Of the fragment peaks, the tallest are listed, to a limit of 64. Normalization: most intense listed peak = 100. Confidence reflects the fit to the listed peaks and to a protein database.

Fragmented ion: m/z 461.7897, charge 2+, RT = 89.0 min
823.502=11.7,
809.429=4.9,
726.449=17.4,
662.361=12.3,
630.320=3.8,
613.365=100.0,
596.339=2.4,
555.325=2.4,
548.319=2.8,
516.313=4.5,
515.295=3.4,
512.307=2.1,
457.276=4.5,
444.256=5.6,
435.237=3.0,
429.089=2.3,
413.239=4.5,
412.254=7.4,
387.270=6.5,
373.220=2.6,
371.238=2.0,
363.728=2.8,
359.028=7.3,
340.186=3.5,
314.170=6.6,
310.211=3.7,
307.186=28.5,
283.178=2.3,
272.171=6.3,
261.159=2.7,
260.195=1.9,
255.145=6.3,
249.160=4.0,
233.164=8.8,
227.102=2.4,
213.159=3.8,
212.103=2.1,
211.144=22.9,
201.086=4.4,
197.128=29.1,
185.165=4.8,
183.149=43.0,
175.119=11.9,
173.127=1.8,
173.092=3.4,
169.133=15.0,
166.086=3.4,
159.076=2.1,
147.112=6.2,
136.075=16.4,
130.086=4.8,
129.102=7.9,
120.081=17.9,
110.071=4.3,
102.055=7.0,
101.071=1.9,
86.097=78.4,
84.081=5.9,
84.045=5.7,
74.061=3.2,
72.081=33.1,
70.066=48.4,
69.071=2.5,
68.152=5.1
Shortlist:
- VPLPELVR	0.99
Modifications: none; Elemental formula: C43H75N11O11; Monoisotopic mass: 921.5648 Da; Share of listed intensity explained: 72%; Backbone bonds with an ion: 6 of 7; From protein: Ubiquitin carboxyl-terminal hydrolase 5 (Usp5, P56399); Location: 517-524; Order not fixed by the main ion series: L6-V7
Fragment ions:
70.066 → imm P
72.081 → imm V
84.045 → imm E-H2O
86.097 → imm L/I
102.055 → imm E
169.133 → a2
175.119 → y1
183.149 → int. PL-CO
185.165 → int. LV-CO
197.128 → b2
211.144 → int. PL
213.159 → int. LV
227.102 → int. PE
307.186 → y5²⁺
310.211 → b3
340.186 → int. LPE
363.728 → y6²⁺
387.270 → y3
412.254 → y7²⁺
516.313 → y4
596.339 → y5-NH3
613.365 → y5
726.449 → y6
823.502 → y7
Likely interfering peptide: IFNLYPR (2+, m/z 461.76): b2 261.159, y2 272.171, y3 435.237, y4 548.319, y5 662.361, y6 809.429

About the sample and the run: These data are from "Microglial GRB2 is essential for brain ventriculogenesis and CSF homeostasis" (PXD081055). Species sampled: Mus musculus. Sample details: material: whole brain; genotype: wild type (Grb2 fl/fl control). Proteins were proteolysed with trypsin. The fragmentation method was HCD, and the measurements were made on Q Exactive Plus.